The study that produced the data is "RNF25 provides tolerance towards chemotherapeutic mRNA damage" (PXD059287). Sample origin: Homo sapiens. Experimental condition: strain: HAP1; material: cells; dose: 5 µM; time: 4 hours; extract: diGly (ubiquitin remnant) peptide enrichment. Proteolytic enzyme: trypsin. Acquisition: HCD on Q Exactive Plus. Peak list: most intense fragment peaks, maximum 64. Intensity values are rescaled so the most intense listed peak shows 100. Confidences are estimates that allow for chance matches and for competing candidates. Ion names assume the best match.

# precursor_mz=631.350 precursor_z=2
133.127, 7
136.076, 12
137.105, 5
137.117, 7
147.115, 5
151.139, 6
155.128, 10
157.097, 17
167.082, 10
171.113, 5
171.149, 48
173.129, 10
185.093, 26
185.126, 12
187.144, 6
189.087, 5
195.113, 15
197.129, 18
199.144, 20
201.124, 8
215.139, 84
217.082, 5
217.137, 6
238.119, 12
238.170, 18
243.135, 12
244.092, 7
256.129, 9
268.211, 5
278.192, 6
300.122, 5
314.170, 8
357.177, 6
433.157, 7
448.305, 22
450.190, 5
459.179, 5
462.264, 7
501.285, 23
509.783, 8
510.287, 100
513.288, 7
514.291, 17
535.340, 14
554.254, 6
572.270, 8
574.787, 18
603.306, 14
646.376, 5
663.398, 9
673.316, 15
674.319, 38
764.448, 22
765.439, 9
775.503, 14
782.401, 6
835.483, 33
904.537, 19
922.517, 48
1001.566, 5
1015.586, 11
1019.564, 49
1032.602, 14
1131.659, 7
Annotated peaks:
y1-H2O	133.13
y1	151.14
int. PS-CO	157.10
int. PS-H2O	167.08
int. IS-CO	173.13
int. PS	185.09
int. IS	201.12
a2	215.14
int. PSA-H2O	238.12
y2	238.17
b2	243.14
int. PSA	256.13
int. PSAT	357.18
y4	448.31
y10-H2O(2+)	501.29
y10(2+)	510.29
y5	535.34
int. PSATQS	572.27
y6-NH3	646.38
y6	663.40
y7	764.45
y8	835.48
y9	922.52
y10-H2O	1001.57
y10	1019.56
Best hit: EIPSATQSPISK[Label:2H(4)]
Conf.: 99%
Could also be: n/a
PTMs: a SILAC label on K12
Explained intensity: 56%
Source protein: Myb-binding protein 1A (MYBBP1A, Q9BQG0)
Species: Homo sapiens
Order not shown by the fragments: E1-I2, P9-I10